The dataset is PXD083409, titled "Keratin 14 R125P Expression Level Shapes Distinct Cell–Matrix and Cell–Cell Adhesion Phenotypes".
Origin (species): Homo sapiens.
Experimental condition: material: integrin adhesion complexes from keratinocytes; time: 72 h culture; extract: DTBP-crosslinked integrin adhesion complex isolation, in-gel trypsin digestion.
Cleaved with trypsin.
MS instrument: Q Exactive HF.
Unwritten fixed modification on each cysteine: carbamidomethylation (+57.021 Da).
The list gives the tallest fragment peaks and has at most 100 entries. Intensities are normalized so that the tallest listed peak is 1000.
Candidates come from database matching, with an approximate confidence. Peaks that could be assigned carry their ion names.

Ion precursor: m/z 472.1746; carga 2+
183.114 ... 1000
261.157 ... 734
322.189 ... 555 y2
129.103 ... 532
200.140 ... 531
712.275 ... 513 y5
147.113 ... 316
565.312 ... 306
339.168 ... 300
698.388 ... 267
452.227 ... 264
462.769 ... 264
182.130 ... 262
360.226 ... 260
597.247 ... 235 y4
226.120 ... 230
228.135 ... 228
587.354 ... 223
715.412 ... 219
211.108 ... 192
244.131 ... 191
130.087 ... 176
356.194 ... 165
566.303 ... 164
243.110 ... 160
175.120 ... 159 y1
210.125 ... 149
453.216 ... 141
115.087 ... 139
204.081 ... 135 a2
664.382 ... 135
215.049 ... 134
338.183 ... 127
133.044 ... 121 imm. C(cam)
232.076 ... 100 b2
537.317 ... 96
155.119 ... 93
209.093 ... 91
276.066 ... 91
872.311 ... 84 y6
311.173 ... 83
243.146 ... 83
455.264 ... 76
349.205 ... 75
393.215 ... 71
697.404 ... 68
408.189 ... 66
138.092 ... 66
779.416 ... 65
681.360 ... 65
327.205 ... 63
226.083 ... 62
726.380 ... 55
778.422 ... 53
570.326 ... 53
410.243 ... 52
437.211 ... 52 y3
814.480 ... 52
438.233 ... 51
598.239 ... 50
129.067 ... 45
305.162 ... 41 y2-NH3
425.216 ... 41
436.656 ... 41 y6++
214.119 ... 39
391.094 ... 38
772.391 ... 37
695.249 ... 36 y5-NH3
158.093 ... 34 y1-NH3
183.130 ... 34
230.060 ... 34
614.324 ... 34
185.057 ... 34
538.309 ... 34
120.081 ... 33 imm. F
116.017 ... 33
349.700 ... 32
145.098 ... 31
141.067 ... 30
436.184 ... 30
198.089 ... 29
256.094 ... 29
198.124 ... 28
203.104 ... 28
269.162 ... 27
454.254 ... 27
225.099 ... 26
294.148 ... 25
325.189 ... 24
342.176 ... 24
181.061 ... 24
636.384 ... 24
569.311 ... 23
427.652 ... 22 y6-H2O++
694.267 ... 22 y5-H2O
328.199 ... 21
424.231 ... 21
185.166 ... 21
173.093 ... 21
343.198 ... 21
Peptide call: ACDCDFR - 0.99
Mods: only the fixed ones | Calculated monoisotopic mass: 942.3324 Da | Precursor mass error: +2.4 ppm | Bonds covered: 6 of 6 | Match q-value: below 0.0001 | Source protein: Laminin subunit beta-3 (LAMB3, Q13751) | Protein positions: 533-539 | Species: Homo sapiens